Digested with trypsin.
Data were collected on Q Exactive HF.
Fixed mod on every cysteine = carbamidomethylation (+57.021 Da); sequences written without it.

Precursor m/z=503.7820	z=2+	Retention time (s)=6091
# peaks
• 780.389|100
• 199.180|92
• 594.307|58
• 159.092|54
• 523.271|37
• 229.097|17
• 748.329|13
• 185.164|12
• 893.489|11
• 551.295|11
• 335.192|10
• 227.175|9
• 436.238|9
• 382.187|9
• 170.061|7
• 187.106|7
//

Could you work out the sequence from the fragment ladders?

The neutral mass of the precursor (m/z 503.7820, 2+) is 1005.549 Da.

y-ion series, C-terminus onward, starting at 19.018 (water plus a proton):
y(n) 335.192: +316.174 = an unassigned stretch
y(n) 436.238: +101.046 = T
y(n) 523.271: +87.033 = S
y(n) 594.307: +71.036 = A
y(n) 780.389: +186.082 = W
What remains between the final y ion and the whole peptide (MH+)? 226.17 = tentatively L/I + L/I

The steps fix (226.17 Da)WAST(316.174 Da), where a mass stands for residues that they leave open.

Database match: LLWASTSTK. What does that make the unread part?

- LL: calculated 226.168, observed 226.17
- STK: calculated 316.175, observed 316.174
Whole peptide: calculated 1005.549 Da, measured 1005.549.

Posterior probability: 99%
Explained peaks:
- imm(W), 159.09
- a2, 199.18
- b2, 227.18
- y3, 335.19
- y7-NH3++, 382.19
- y4, 436.24
- y5, 523.27
- y6, 594.31
- y7, 780.39